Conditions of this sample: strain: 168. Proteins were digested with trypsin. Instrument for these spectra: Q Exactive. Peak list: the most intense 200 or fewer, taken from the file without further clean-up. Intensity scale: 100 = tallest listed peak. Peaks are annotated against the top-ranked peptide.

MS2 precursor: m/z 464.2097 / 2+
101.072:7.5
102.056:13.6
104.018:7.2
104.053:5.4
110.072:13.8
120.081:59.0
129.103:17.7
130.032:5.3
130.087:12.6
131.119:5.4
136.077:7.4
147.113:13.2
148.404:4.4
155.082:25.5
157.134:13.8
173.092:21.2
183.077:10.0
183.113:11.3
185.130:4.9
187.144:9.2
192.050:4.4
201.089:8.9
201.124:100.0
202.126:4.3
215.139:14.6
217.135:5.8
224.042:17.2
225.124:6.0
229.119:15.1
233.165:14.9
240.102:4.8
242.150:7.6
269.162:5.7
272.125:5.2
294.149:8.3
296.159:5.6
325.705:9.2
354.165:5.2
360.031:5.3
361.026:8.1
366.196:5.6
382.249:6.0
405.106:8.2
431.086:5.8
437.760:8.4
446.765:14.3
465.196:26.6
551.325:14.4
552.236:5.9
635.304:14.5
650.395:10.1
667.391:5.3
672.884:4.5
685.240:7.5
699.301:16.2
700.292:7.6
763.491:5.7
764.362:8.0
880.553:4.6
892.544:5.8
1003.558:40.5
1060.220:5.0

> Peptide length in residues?
Residue count: 7.

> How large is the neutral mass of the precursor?
926.405 Da, found by subtracting 1.00728 from the m/z and multiplying the difference by 2.

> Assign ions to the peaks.
102.056 [E immonium], 104.053 [M immonium], 120.081 [F immonium], 129.103 [y1-H2O], 130.087 [y1-NH3], 147.113 [y1], 201.124 [a2], 202.126 [a2+i], 229.119 [b2], 294.149 [y2], 552.236 [y4], 635.304 [y5-CH4SO], 699.301 [y5]

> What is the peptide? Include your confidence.
DLFEEM(ox)K
Probability: 0.95

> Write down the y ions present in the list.
y1, y2, y4 and y5.

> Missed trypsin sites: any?
No missed cleavages.